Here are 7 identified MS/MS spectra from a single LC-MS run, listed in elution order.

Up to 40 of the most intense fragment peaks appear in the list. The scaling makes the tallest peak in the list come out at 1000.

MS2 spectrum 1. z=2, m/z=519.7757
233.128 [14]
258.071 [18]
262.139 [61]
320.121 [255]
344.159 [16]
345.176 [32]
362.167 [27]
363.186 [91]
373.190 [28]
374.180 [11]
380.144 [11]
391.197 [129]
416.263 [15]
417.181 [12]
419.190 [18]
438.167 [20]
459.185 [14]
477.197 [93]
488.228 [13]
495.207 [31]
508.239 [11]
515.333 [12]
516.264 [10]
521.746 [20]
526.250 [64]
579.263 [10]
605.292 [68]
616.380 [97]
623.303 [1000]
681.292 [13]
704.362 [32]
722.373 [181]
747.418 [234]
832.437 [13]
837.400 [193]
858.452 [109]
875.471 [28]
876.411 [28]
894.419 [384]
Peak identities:
mz,ion
416.26,y3
515.33,y4
616.38,y5
747.42,y6
858.45,y7-NH3
875.47,y7
ID: YQMTVIQR
ID confidence: very likely
Could also be: none in contention
Theoretical neutral mass: 1037.5328 Da
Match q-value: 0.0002
From protein: Hypothetical lipoprotein (Fjoh_1034, A5FL42)
Location: 33-40

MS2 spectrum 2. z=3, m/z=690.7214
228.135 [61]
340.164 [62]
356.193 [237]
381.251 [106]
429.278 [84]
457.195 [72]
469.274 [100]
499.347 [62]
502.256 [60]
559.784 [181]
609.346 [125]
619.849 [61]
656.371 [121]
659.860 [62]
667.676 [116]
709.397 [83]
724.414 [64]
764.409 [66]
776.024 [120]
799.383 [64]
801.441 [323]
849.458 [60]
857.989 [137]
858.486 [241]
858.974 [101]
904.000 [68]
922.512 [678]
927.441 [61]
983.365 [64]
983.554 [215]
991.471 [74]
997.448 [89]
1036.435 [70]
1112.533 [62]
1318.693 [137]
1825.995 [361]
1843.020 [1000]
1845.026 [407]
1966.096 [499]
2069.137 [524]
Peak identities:
mz,ion
228.14,b2
356.19,b3
469.27,b4
502.26,y4-NH3
559.78,y9++
801.44,y14++
849.46,y15-NH3++
857.99,y15++
858.49,y15++ isotope
1318.69,y11
1826.00,y16-NH3
1843.02,y16
ID: NIQLALVSLKQDDLKDEK
ID confidence: very likely
Could also be: none in contention
Theoretical neutral mass: 2069.1368 Da
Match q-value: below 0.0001
From protein: Uncharacterized protein (SAMN05444388_10470, A0A1M5M806)
Location: 428-445

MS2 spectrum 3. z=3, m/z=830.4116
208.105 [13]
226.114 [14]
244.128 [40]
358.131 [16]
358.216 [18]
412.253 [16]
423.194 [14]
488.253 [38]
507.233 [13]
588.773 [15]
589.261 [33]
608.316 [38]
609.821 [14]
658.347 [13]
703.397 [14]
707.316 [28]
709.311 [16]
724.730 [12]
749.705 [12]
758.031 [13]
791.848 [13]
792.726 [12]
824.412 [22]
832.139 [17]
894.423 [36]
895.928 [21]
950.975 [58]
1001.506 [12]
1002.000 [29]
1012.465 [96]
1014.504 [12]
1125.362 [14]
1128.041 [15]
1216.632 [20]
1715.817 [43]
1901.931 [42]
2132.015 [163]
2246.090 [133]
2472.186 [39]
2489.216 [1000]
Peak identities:
mz,ion
244.13,b2
488.25,b4
608.32,b11++
707.32,y8
824.41,parent-H2O+++
894.42,y18++
950.98,y19++
1012.47,y11
2246.09,y22
2489.22,parent
ID: DKIMTLADDVIVYPAHGAGSAC(+57.02)GK
ID confidence: very likely
Could also be: none in contention
Theoretical neutral mass: 2488.2090 Da
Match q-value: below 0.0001

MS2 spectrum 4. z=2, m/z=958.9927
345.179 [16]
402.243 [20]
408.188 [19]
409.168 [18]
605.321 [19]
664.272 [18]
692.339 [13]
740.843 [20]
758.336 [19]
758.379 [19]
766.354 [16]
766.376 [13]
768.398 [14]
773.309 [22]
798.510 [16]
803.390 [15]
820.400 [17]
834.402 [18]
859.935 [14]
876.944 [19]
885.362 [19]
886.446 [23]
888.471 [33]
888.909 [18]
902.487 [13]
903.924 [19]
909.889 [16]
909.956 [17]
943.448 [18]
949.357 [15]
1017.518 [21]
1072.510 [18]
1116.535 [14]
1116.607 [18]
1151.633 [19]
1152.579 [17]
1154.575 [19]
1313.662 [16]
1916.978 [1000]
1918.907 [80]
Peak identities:
mz,ion
345.18,b3
820.40,b15-H2O++
876.94,b16-H2O++
888.47,y8
1017.52,y9
1116.61,y10
1313.66,y12-NH3
1916.98,parent
ID: DKTIEDVVEASDQLNLK
ID confidence: very likely
Could also be: none in contention
Theoretical neutral mass: 1915.9739 Da
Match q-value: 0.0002

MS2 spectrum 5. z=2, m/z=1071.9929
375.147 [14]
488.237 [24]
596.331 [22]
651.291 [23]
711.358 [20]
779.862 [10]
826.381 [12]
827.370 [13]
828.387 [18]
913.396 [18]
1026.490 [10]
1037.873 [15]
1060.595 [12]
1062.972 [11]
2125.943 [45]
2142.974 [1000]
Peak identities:
mz,ion
375.15,b4
488.24,b5
596.33,y5
651.29,b6
711.36,y6
826.38,y7
828.39,y14++
913.40,b8
1026.49,y9
1062.97,parent-H2O++
2142.97,parent
ID: SESALYFDGFTVDDHGNIR
ID confidence: very likely
Could also be: none in contention
Theoretical neutral mass: 2141.9654 Da
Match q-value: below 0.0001
From protein: Wza (wza, A5FN23)
Location: 83-101

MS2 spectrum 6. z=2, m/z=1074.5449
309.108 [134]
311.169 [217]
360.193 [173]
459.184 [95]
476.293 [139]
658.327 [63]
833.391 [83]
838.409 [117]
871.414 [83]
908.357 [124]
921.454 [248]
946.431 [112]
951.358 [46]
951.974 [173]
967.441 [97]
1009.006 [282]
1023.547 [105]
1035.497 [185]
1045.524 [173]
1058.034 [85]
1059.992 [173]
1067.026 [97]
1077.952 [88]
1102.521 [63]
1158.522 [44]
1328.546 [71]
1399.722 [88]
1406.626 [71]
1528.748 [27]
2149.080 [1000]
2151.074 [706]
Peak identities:
mz,ion
360.19,y3
459.18,NNET internal
838.41,b15++
921.45,y8
951.97,b17++
1009.01,y18-H2O++
1399.72,b13
1528.75,b14
ID: LTGIIDEKNNETAEFLNLN
ID confidence: very likely
Could also be: none in contention
Theoretical neutral mass: 2147.0746 Da
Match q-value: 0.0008
From protein: Abortive infection protein (Fjoh_4783, A5FAI8)
Location: 299-317

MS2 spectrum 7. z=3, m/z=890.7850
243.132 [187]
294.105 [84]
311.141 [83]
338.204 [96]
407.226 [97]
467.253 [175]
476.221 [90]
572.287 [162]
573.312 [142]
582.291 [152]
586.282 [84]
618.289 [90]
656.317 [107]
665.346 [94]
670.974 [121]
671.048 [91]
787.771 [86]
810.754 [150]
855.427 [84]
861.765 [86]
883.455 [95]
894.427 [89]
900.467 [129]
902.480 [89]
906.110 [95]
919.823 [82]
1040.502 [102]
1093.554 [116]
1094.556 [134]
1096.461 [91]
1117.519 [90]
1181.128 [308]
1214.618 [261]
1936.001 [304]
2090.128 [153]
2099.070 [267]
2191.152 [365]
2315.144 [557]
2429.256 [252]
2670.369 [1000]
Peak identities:
mz,ion
243.13,b2
338.20,b3-H2O
467.25,b4-H2O
572.29,b5
900.47,y8
1093.55,y19++
1214.62,y21++
1936.00,y17
2099.07,y18
2315.14,y20
2670.37,parent
ID: EILESYAQAEFFTKLPEVADEIK
ID confidence: very likely
Could also be: none in contention
Theoretical neutral mass: 2669.3476 Da
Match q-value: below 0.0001
From protein: Aconitase (SAMN05444388_11335, A0A1M5U7Q9)
Location: 151-173

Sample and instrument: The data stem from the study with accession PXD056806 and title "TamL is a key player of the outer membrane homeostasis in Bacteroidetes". This one is from Flavobacterium johnsoniae. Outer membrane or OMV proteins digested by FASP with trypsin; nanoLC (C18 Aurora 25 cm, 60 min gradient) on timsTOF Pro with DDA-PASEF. Recorded for this sample: medium: CYE medium. Proteolytic enzyme: trypsin. Source instrument: timsTOF Pro.